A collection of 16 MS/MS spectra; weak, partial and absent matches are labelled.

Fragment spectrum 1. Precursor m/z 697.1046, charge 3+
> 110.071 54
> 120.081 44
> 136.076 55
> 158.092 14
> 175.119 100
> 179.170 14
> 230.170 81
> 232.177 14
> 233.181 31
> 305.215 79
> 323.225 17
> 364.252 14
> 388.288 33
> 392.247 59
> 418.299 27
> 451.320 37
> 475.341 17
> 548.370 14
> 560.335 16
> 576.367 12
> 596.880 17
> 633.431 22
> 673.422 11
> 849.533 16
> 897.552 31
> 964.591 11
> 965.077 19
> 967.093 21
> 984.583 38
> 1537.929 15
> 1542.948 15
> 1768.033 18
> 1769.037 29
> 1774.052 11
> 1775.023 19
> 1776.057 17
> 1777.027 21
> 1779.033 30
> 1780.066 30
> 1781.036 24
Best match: [TMTpro]-SPALK[TMTpro]SPLQSVVVR
Posterior probability: 90%
Intensity explained: 35%
Identified fragments:
> 110.071 54 ?
> 120.081 44 ?
> 136.076 55 ?
> 158.092 14 y1-NH3+
> 175.119 100 y1+
> 179.170 14 ?
> 230.170 81 ?
> 232.177 14 ?
> 233.181 31 ?
> 305.215 79 tag ion
> 323.225 17 ?
> 364.252 14 a1+
> 388.288 33 ?
> 392.247 59 b1+
> 418.299 27 ?
> 451.320 37 ?
> 475.341 17 ?
> 548.370 14 ?
> 560.335 16 b3+
> 576.367 12 ?
> 596.880 17 b6++
> 633.431 22 ?
> 673.422 11 b4+
> 849.533 16 y13++
> 897.552 31 y8+
> 964.591 11 ?
> 965.077 19 ?
> 967.093 21 ?
> 984.583 38 y9+
> 1537.929 15 ?
> 1542.948 15 ?
> 1768.033 18 ?
> 1769.037 29 ?
> 1774.052 11 ?
> 1775.023 19 ?
> 1776.057 17 ?
> 1777.027 21 ?
> 1779.033 30 ?
> 1780.066 30 ?
> 1781.036 24 ?

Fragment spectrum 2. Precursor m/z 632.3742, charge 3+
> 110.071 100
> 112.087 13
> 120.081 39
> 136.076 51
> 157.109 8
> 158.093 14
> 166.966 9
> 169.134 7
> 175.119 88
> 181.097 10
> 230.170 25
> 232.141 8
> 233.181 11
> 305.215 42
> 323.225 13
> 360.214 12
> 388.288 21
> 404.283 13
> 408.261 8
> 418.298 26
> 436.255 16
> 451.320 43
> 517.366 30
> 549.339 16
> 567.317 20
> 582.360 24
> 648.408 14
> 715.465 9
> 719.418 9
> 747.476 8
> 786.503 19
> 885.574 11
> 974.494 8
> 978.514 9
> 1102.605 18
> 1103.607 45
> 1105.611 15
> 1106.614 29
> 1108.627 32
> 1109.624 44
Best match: [TMTpro]-LVPTAVYQHMK[TMTpro]
Posterior probability: 99%
Intensity explained: 40%
Identified fragments:
> 110.071 100 imm(H)
> 112.087 13 ?
> 120.081 39 ?
> 136.076 51 imm(Y)
> 157.109 8 ?
> 158.093 14 ?
> 166.966 9 ?
> 169.134 7 ?
> 175.119 88 ?
> 181.097 10 ?
> 230.170 25 ?
> 232.141 8 ?
> 233.181 11 ?
> 305.215 42 tag ion
> 323.225 13 ?
> 360.214 12 y3++
> 388.288 21 ?
> 404.283 13 ?
> 408.261 8 ?
> 418.298 26 b1+
> 436.255 16 ?
> 451.320 43 y1+
> 517.366 30 b2+
> 549.339 16 ?
> 567.317 20 ?
> 582.360 24 y2+
> 648.408 14 ?
> 715.465 9 b4+
> 719.418 9 y3+
> 747.476 8 ?
> 786.503 19 b5+
> 885.574 11 b6+
> 974.494 8 ?
> 978.514 9 ?
> 1102.605 18 ?
> 1103.607 45 ?
> 1105.611 15 ?
> 1106.614 29 ?
> 1108.627 32 ?
> 1109.624 44 ?

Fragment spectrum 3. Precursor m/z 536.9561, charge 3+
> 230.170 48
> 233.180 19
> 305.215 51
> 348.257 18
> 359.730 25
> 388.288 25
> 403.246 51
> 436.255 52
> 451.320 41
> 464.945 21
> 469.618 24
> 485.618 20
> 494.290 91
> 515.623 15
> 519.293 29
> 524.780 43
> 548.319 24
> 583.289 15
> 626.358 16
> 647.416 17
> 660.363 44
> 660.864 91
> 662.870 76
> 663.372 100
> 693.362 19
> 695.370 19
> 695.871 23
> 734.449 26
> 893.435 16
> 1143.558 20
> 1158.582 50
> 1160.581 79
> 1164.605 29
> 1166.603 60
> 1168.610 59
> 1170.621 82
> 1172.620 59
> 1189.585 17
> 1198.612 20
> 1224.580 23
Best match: [TMTpro]-MM[Oxidation]M[Oxidation]QSGRK[TMTpro]
Posterior probability: 90%
Intensity explained: 16%
Identified fragments:
> 230.170 48 ?
> 233.180 19 ?
> 305.215 51 tag ion
> 348.257 18 ?
> 359.730 25 ?
> 388.288 25 ?
> 403.246 51 ?
> 436.255 52 b1+
> 451.320 41 y1+
> 464.945 21 ?
> 469.618 24 ?
> 485.618 20 ?
> 494.290 91 ?
> 515.623 15 precursor-CH4SO+++
> 519.293 29 b2-CH4SO+
> 524.780 43 ?
> 548.319 24 ?
> 583.289 15 b2+
> 626.358 16 ?
> 647.416 17 y3-NH3+
> 660.363 44 ?
> 660.864 91 ?
> 662.870 76 ?
> 663.372 100 ?
> 693.362 19 ?
> 695.370 19 ?
> 695.871 23 ?
> 734.449 26 y4-NH3+
> 893.435 16 ?
> 1143.558 20 ?
> 1158.582 50 ?
> 1160.581 79 ?
> 1164.605 29 ?
> 1166.603 60 ?
> 1168.610 59 ?
> 1170.621 82 ?
> 1172.620 59 ?
> 1189.585 17 ?
> 1198.612 20 ?
> 1224.580 23 ?

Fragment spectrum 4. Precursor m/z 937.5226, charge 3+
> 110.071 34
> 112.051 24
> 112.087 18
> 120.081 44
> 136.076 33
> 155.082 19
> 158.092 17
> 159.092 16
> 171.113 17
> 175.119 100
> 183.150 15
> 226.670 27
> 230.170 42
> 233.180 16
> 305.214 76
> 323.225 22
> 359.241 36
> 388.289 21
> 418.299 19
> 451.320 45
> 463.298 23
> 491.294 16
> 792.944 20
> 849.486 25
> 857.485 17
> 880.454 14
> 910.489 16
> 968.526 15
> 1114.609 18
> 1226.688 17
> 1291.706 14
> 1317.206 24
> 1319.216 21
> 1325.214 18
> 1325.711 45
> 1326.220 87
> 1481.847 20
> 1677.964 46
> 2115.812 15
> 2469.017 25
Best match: [TMTpro]-WQSSSPRPVALALQQALGQELAR
Posterior probability: 90%
Intensity explained: 41%
Identified fragments:
> 110.071 34 ?
> 112.051 24 ?
> 112.087 18 imm(R-NH3)
> 120.081 44 ?
> 136.076 33 ?
> 155.082 19 ?
> 158.092 17 y1-NH3+
> 159.092 16 imm(W)
> 171.113 17 ?
> 175.119 100 y1+
> 183.150 15 ?
> 226.670 27 ?
> 230.170 42 ?
> 233.180 16 ?
> 305.214 76 tag ion
> 323.225 22 ?
> 359.241 36 y3+
> 388.289 21 ?
> 418.299 19 ?
> 451.320 45 ?
> 463.298 23 a1+
> 491.294 16 b1+
> 792.944 20 b12++
> 849.486 25 b13++
> 857.485 17 y8+
> 880.454 14 b5+
> 910.489 16 ?
> 968.526 15 ?
> 1114.609 18 ?
> 1226.688 17 y11+
> 1291.706 14 ?
> 1317.206 24 ?
> 1319.216 21 ?
> 1325.214 18 ?
> 1325.711 45 ?
> 1326.220 87 ?
> 1481.847 20 y14+
> 1677.964 46 y16+
> 2115.812 15 ?
> 2469.017 25 ?

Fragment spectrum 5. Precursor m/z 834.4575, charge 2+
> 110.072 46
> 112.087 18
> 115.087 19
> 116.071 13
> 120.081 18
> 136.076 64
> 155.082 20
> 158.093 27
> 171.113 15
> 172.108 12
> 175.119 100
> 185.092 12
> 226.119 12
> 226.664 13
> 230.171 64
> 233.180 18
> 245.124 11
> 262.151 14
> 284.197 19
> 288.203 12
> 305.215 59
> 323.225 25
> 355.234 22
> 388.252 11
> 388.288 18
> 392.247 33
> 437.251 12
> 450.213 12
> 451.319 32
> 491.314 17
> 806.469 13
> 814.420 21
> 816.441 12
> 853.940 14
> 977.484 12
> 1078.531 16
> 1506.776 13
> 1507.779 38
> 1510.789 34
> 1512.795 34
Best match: [TMTpro]-SVVTGGVQSVMGSR
Posterior probability: 99%
Intensity explained: 33%
Identified fragments:
> 110.072 46 ?
> 112.087 18 imm(R-NH3)
> 115.087 19 ?
> 116.071 13 ?
> 120.081 18 ?
> 136.076 64 ?
> 155.082 20 ?
> 158.093 27 y1-NH3+
> 171.113 15 ?
> 172.108 12 ?
> 175.119 100 y1+
> 185.092 12 ?
> 226.119 12 ?
> 226.664 13 ?
> 230.171 64 ?
> 233.180 18 ?
> 245.124 11 y2-NH3+
> 262.151 14 y2+
> 284.197 19 ?
> 288.203 12 ?
> 305.215 59 tag ion
> 323.225 25 ?
> 355.234 22 ?
> 388.252 11 ?
> 388.288 18 ?
> 392.247 33 b1+
> 437.251 12 ?
> 450.213 12 y4+
> 451.319 32 ?
> 491.314 17 b2+
> 806.469 13 ?
> 814.420 21 ?
> 816.441 12 ?
> 853.940 14 ?
> 977.484 12 y10+
> 1078.531 16 y11+
> 1506.776 13 ?
> 1507.779 38 ?
> 1510.789 34 ?
> 1512.795 34 ?

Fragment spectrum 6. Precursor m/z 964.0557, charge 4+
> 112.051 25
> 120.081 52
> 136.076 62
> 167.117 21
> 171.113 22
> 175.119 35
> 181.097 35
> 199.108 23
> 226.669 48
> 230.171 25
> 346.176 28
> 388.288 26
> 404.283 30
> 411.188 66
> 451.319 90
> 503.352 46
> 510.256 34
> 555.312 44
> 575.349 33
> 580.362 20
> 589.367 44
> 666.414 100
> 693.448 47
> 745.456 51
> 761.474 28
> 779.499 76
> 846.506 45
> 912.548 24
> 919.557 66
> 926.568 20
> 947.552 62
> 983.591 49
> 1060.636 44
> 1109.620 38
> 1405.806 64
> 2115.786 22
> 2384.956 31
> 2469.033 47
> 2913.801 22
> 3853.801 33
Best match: [TMTpro]-VVYIFGPPVK[TMTpro]EPPTDVTPTFLTTGVLSTLR
Posterior probability: 90%
Intensity explained: 63%
Identified fragments:
> 112.051 25 ?
> 120.081 52 imm(F)
> 136.076 62 imm(Y)
> 167.117 21 ?
> 171.113 22 int(PT-CO)
> 175.119 35 y1+
> 181.097 35 int(PT-H2O)
> 199.108 23 int(PT)
> 226.669 48 ?
> 230.171 25 ?
> 346.176 28 int(PTF)
> 388.288 26 ?
> 404.283 30 b1+
> 411.188 66 int(PPTD)
> 451.319 90 ?
> 503.352 46 b2+
> 510.256 34 int(PPTDV)
> 555.312 44 ?
> 575.349 33 ?
> 580.362 20 ?
> 589.367 44 y5+
> 666.414 100 b3+
> 693.448 47 ?
> 745.456 51 y7+
> 761.474 28 ?
> 779.499 76 b4+
> 846.506 45 y8+
> 912.548 24 ?
> 919.557 66 b11++
> 926.568 20 b5+
> 947.552 62 y9+
> 983.591 49 b6+
> 1060.636 44 y10+
> 1109.620 38 ?
> 1405.806 64 y13+
> 2115.786 22 ?
> 2384.956 31 ?
> 2469.033 47 ?
> 2913.801 22 ?
> 3853.801 33 ?

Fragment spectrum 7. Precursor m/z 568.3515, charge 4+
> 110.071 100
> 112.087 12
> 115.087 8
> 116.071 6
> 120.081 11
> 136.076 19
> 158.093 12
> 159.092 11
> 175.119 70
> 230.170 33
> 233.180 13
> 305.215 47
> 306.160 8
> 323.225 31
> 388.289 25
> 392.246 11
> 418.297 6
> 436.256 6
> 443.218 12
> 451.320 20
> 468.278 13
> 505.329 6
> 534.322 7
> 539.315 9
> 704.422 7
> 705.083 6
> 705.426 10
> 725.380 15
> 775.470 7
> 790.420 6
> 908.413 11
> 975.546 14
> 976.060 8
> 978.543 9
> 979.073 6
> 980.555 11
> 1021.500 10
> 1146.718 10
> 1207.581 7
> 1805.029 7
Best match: [TMTpro]-MQK[TMTpro]QPTK[TMTpro]ELVR
Posterior probability: 90%
Intensity explained: 25%
Identified fragments:
> 110.071 100 ?
> 112.087 12 imm(R-NH3)
> 115.087 8 ?
> 116.071 6 ?
> 120.081 11 ?
> 136.076 19 ?
> 158.093 12 y1-NH3+
> 159.092 11 ?
> 175.119 70 y1+
> 230.170 33 ?
> 233.180 13 ?
> 305.215 47 tag ion
> 306.160 8 ?
> 323.225 31 ?
> 388.289 25 ?
> 392.246 11 ?
> 418.297 6 ?
> 436.256 6 b1+
> 443.218 12 ?
> 451.320 20 ?
> 468.278 13 ?
> 505.329 6 ?
> 534.322 7 ?
> 539.315 9 ?
> 704.422 7 ?
> 705.083 6 ?
> 705.426 10 ?
> 725.380 15 ?
> 775.470 7 ?
> 790.420 6 ?
> 908.413 11 ?
> 975.546 14 ?
> 976.060 8 ?
> 978.543 9 ?
> 979.073 6 ?
> 980.555 11 ?
> 1021.500 10 ?
> 1146.718 10 y7+
> 1207.581 7 ?
> 1805.029 7 ?

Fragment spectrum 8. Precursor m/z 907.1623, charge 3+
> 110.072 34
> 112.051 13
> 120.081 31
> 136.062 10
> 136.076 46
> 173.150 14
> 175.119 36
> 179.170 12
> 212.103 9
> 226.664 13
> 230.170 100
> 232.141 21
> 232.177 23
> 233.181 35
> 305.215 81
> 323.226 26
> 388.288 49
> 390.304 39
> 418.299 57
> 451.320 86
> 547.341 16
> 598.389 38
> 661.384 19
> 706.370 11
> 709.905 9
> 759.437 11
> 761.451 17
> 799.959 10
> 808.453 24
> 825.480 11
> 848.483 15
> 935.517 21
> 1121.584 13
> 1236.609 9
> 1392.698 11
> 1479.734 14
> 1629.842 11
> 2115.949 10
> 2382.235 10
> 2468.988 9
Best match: [TMTpro]-IENFK[TMTpro]SGVDADSSYFK[TMTpro]
Posterior probability: 99%
Intensity explained: 53%
Identified fragments:
> 110.072 34 ?
> 112.051 13 ?
> 120.081 31 imm(F)
> 136.062 10 ?
> 136.076 46 imm(Y)
> 173.150 14 ?
> 175.119 36 ?
> 179.170 12 ?
> 212.103 9 ?
> 226.664 13 ?
> 230.170 100 ?
> 232.141 21 ?
> 232.177 23 ?
> 233.181 35 ?
> 305.215 81 tag ion
> 323.226 26 ?
> 388.288 49 ?
> 390.304 39 a1+
> 418.299 57 b1+
> 451.320 86 y1+
> 547.341 16 b2+
> 598.389 38 y2+
> 661.384 19 b3+
> 706.370 11 ?
> 709.905 9 ?
> 759.437 11 ?
> 761.451 17 y3+
> 799.959 10 b9++
> 808.453 24 b4+
> 825.480 11 ?
> 848.483 15 y4+
> 935.517 21 y5+
> 1121.584 13 y7+
> 1236.609 9 y8+
> 1392.698 11 y10+
> 1479.734 14 y11+
> 1629.842 11 ?
> 2115.949 10 ?
> 2382.235 10 ?
> 2468.988 9 ?

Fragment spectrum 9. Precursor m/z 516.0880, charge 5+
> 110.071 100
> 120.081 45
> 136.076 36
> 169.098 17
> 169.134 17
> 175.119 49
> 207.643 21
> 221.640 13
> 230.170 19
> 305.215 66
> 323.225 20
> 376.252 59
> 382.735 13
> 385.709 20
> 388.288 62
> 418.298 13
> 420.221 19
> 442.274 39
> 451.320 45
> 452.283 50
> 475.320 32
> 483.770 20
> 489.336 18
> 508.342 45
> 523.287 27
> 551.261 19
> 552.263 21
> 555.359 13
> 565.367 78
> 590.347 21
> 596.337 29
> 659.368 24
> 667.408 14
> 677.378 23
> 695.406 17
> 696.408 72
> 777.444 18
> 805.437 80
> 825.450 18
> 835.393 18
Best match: [TMTpro]-HIPAYK[TMTpro]LETLMETHER
Posterior probability: 60%
Identified fragments:
> 110.071 100 imm(H)
> 120.081 45 ?
> 136.076 36 imm(Y)
> 169.098 17 ?
> 169.134 17 ?
> 175.119 49 y1+
> 207.643 21 ?
> 221.640 13 b1++
> 230.170 19 ?
> 305.215 66 tag ion
> 323.225 20 ?
> 376.252 59 ?
> 382.735 13 ?
> 385.709 20 ?
> 388.288 62 ?
> 418.298 13 ?
> 420.221 19 ?
> 442.274 39 b1+
> 451.320 45 ?
> 452.283 50 ?
> 475.320 32 ?
> 483.770 20 ?
> 489.336 18 ?
> 508.342 45 ?
> 523.287 27 ?
> 551.261 19 ?
> 552.263 21 ?
> 555.359 13 b2+
> 565.367 78 ?
> 590.347 21 ?
> 596.337 29 ?
> 659.368 24 ?
> 667.408 14 ?
> 677.378 23 ?
> 695.406 17 ?
> 696.408 72 ?
> 777.444 18 ?
> 805.437 80 ?
> 825.450 18 ?
> 835.393 18 ?

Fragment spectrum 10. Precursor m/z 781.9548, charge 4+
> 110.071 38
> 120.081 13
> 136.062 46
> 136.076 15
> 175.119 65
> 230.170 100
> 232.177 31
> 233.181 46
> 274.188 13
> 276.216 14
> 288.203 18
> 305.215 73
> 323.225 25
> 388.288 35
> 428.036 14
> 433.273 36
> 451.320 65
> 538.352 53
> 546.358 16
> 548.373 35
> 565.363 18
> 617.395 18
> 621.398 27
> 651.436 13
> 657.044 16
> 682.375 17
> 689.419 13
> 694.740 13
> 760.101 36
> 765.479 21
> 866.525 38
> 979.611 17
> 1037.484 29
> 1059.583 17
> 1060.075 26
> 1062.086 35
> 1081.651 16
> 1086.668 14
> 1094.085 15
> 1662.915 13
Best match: [TMTpro]-K[TMTpro]EM[Oxidation]TNEEK[TMTpro]NIITNLSK[TMTpro]
Posterior probability: 90%
Intensity explained: 24%
Identified fragments:
> 110.071 38 ?
> 120.081 13 ?
> 136.062 46 ?
> 136.076 15 ?
> 175.119 65 ?
> 230.170 100 ?
> 232.177 31 ?
> 233.181 46 ?
> 274.188 13 ?
> 276.216 14 ?
> 288.203 18 ?
> 305.215 73 tag ion
> 323.225 25 ?
> 388.288 35 ?
> 428.036 14 ?
> 433.273 36 ?
> 451.320 65 y1+
> 538.352 53 y2+
> 546.358 16 ?
> 548.373 35 ?
> 565.363 18 ?
> 617.395 18 ?
> 621.398 27 ?
> 651.436 13 y3+
> 657.044 16 ?
> 682.375 17 ?
> 689.419 13 ?
> 694.740 13 ?
> 760.101 36 ?
> 765.479 21 y4+
> 866.525 38 y5+
> 979.611 17 y6+
> 1037.484 29 ?
> 1059.583 17 ?
> 1060.075 26 ?
> 1062.086 35 ?
> 1081.651 16 ?
> 1086.668 14 ?
> 1094.085 15 ?
> 1662.915 13 ?

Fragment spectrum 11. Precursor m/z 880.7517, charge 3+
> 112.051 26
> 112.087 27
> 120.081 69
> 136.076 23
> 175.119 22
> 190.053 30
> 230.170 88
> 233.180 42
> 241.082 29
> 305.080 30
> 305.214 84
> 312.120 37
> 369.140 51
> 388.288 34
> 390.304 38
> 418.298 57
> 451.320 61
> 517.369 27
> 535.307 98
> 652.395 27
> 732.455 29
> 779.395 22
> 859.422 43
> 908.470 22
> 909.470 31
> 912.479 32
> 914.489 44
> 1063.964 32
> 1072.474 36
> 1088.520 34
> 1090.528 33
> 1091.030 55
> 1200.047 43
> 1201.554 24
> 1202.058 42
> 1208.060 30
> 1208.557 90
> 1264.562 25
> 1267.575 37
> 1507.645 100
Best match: [Acetyl]-M[Oxidation]DAGFFRGTSAEQDNRFSNK[TMTpro]
Posterior probability: 90%
Intensity explained: 43%
Identified fragments:
> 112.051 26 ?
> 112.087 27 imm(R-NH3)
> 120.081 69 imm(F)
> 136.076 23 ?
> 175.119 22 ?
> 190.053 30 b1+
> 230.170 88 ?
> 233.180 42 ?
> 241.082 29 b2-CH4SO+
> 305.080 30 b2+
> 305.214 84 tag ion
> 312.120 37 b3-CH4SO+
> 369.140 51 b4-CH4SO+
> 388.288 34 ?
> 390.304 38 ?
> 418.298 57 ?
> 451.320 61 y1+
> 517.369 27 ?
> 535.307 98 y6++
> 652.395 27 y3+
> 732.455 29 ?
> 779.395 22 y18+++
> 859.422 43 precursor-CH4SO+++
> 908.470 22 ?
> 909.470 31 ?
> 912.479 32 ?
> 914.489 44 ?
> 1063.964 32 ?
> 1072.474 36 ?
> 1088.520 34 ?
> 1090.528 33 ?
> 1091.030 55 ?
> 1200.047 43 ?
> 1201.554 24 ?
> 1202.058 42 ?
> 1208.060 30 ?
> 1208.557 90 ?
> 1264.562 25 b12-CH4SO+
> 1267.575 37 ?
> 1507.645 100 b14-CH4SO+

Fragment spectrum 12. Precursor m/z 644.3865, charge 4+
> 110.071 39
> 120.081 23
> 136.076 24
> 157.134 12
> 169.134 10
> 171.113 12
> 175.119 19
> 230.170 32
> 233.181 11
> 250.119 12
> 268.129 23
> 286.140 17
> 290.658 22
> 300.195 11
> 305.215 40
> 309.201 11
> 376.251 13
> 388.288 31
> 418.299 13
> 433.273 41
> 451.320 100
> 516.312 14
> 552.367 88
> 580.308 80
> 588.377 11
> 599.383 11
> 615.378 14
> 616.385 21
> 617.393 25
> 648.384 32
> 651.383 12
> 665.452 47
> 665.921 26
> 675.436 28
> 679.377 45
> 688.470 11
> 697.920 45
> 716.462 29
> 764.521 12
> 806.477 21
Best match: [TMTpro]-AGM[Oxidation]VPSK[TMTpro]VPTSMVLTK[TMTpro]
Posterior probability: 99%
Intensity explained: 63%
Identified fragments:
> 110.071 39 ?
> 120.081 23 ?
> 136.076 24 ?
> 157.134 12 ?
> 169.134 10 ?
> 171.113 12 ?
> 175.119 19 ?
> 230.170 32 ?
> 233.181 11 ?
> 250.119 12 ?
> 268.129 23 int(PTS-H2O)
> 286.140 17 int(PTS)
> 290.658 22 ?
> 300.195 11 ?
> 305.215 40 tag ion
> 309.201 11 ?
> 376.251 13 b1+
> 388.288 31 ?
> 418.299 13 ?
> 433.273 41 b2+
> 451.320 100 y1+
> 516.312 14 b3-CH4SO+
> 552.367 88 y2+
> 580.308 80 b3+
> 588.377 11 ?
> 599.383 11 int(PSK[TMTpro]-H2O)
> 615.378 14 b4-CH4SO+
> 616.385 21 ?
> 617.393 25 int(PSK[TMTpro])
> 648.384 32 b7++
> 651.383 12 a4+
> 665.452 47 y3+
> 665.921 26 ?
> 675.436 28 ?
> 679.377 45 b4+
> 688.470 11 ?
> 697.920 45 b8++
> 716.462 29 int(VPSK[TMTpro])
> 764.521 12 y4+
> 806.477 21 ?

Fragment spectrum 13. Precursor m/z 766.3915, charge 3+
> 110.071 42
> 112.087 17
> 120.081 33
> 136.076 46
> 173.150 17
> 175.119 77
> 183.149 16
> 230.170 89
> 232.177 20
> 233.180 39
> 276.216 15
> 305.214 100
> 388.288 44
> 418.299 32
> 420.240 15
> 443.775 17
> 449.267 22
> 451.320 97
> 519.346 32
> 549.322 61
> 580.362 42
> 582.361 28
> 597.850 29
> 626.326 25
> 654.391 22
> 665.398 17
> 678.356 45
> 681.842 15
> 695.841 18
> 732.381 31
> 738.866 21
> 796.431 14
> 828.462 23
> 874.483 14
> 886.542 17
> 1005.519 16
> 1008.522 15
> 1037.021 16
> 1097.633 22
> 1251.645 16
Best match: [TMTpro]-GMQGPPPQGSM[Oxidation]LGPPQELR
Posterior probability: 60%
Identified fragments:
> 110.071 42 ?
> 112.087 17 imm(R-NH3)
> 120.081 33 ?
> 136.076 46 ?
> 173.150 17 ?
> 175.119 77 y1+
> 183.149 16 ?
> 230.170 89 ?
> 232.177 20 ?
> 233.180 39 ?
> 276.216 15 ?
> 305.214 100 tag ion
> 388.288 44 ?
> 418.299 32 ?
> 420.240 15 ?
> 443.775 17 ?
> 449.267 22 ?
> 451.320 97 ?
> 519.346 32 ?
> 549.322 61 ?
> 580.362 42 ?
> 582.361 28 ?
> 597.850 29 ?
> 626.326 25 ?
> 654.391 22 ?
> 665.398 17 ?
> 678.356 45 b4+
> 681.842 15 ?
> 695.841 18 ?
> 732.381 31 ?
> 738.866 21 ?
> 796.431 14 y7+
> 828.462 23 ?
> 874.483 14 ?
> 886.542 17 ?
> 1005.519 16 ?
> 1008.522 15 ?
> 1037.021 16 ?
> 1097.633 22 ?
> 1251.645 16 ?

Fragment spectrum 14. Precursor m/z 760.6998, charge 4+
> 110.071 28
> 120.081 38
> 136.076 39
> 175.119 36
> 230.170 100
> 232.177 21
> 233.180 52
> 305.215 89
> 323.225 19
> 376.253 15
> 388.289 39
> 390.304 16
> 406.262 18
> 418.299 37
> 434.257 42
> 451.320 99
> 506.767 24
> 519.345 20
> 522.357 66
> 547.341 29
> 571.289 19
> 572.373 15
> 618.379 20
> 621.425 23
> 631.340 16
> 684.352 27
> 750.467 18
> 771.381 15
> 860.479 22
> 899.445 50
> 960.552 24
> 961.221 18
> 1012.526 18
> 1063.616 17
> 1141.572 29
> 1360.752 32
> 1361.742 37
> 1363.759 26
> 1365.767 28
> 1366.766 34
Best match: [TMTpro]-ELANQVSK[TMTpro]DFSDITK[TMTpro]K[TMTpro]
Posterior probability: 90%
Intensity explained: 29%
Identified fragments:
> 110.071 28 ?
> 120.081 38 imm(F)
> 136.076 39 ?
> 175.119 36 ?
> 230.170 100 ?
> 232.177 21 ?
> 233.180 52 ?
> 305.215 89 tag ion
> 323.225 19 ?
> 376.253 15 ?
> 388.289 39 ?
> 390.304 16 ?
> 406.262 18 a1+
> 418.299 37 ?
> 434.257 42 b1+
> 451.320 99 y1+
> 506.767 24 ?
> 519.345 20 a2+
> 522.357 66 ?
> 547.341 29 b2+
> 571.289 19 ?
> 572.373 15 ?
> 618.379 20 b3+
> 621.425 23 ?
> 631.340 16 ?
> 684.352 27 ?
> 750.467 18 ?
> 771.381 15 ?
> 860.479 22 b5+
> 899.445 50 ?
> 960.552 24 ?
> 961.221 18 ?
> 1012.526 18 ?
> 1063.616 17 ?
> 1141.572 29 ?
> 1360.752 32 ?
> 1361.742 37 ?
> 1363.759 26 ?
> 1365.767 28 ?
> 1366.766 34 ?

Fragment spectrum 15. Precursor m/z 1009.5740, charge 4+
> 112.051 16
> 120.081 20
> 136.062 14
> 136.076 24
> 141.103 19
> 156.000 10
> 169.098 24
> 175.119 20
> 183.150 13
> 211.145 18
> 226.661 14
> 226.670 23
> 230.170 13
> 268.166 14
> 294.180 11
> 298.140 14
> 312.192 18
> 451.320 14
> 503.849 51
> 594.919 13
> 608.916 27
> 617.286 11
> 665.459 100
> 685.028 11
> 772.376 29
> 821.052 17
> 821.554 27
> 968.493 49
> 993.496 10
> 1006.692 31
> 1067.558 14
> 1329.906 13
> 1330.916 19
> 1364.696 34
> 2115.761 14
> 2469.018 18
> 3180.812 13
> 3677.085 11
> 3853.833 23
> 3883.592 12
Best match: [TMTpro]-K[TMTpro]LGVPLLPLTPAIYTGAVEEPAEVPVPEQGWR
Posterior probability: 90%
Intensity explained: 68%
Identified fragments:
> 112.051 16 ?
> 120.081 20 ?
> 136.062 14 ?
> 136.076 24 imm(Y)
> 141.103 19 int(PA-CO)
> 156.000 10 ?
> 169.098 24 int(PA)
> 175.119 20 y1+
> 183.150 13 int(PL-CO)
> 211.145 18 int(PL)
> 226.661 14 ?
> 226.670 23 ?
> 230.170 13 ?
> 268.166 14 ?
> 294.180 11 int(PVP)
> 298.140 14 int(EPA)
> 312.192 18 int(PLT)
> 451.320 14 ?
> 503.849 51 b4++
> 594.919 13 ?
> 608.916 27 b6++
> 617.286 11 ?
> 665.459 100 b7++
> 685.028 11 ?
> 772.376 29 y6+
> 821.052 17 b10++
> 821.554 27 b10++ isotope
> 968.493 49 y8+
> 993.496 10 ?
> 1006.692 31 b4+
> 1067.558 14 y9+
> 1329.906 13 b7+
> 1330.916 19 b7+ isotope
> 1364.696 34 y12+
> 2115.761 14 ?
> 2469.018 18 ?
> 3180.812 13 ?
> 3677.085 11 ?
> 3853.833 23 ?
> 3883.592 12 ?

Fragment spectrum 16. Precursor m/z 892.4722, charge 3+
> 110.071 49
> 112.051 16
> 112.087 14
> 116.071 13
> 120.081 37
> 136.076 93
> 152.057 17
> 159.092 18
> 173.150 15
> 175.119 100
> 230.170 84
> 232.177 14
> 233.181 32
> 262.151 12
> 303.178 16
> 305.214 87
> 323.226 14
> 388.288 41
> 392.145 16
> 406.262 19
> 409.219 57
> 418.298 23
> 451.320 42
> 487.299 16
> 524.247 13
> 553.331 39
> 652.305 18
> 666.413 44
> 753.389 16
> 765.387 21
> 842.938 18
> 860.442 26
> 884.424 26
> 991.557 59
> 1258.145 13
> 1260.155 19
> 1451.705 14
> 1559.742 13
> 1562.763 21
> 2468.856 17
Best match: [TMTpro]-GSSK[TMTpro]QQSEEDLLLQDFSR
Posterior probability: 90%
Intensity explained: 37%
Identified fragments:
> 110.071 49 ?
> 112.051 16 ?
> 112.087 14 imm(R-NH3)
> 116.071 13 ?
> 120.081 37 imm(F)
> 136.076 93 ?
> 152.057 17 ?
> 159.092 18 ?
> 173.150 15 ?
> 175.119 100 y1+
> 230.170 84 ?
> 232.177 14 ?
> 233.181 32 ?
> 262.151 12 y2+
> 303.178 16 ?
> 305.214 87 tag ion
> 323.226 14 ?
> 388.288 41 ?
> 392.145 16 ?
> 406.262 19 ?
> 409.219 57 y3+
> 418.298 23 ?
> 451.320 42 ?
> 487.299 16 ?
> 524.247 13 y4+
> 553.331 39 ?
> 652.305 18 y5+
> 666.413 44 ?
> 753.389 16 ?
> 765.387 21 y6+
> 842.938 18 b10++
> 860.442 26 ?
> 884.424 26 ?
> 991.557 59 y8+
> 1258.145 13 ?
> 1260.155 19 ?
> 1451.705 14 y12+
> 1559.742 13 ?
> 1562.763 21 ?
> 2468.856 17 ?

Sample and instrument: Source organism: Homo sapiens. Sample conditions: strain: LNCaP; material: nuclear lysate. Cleaved with trypsin. Data were collected with HCD fragmentation on Orbitrap Exploris 480.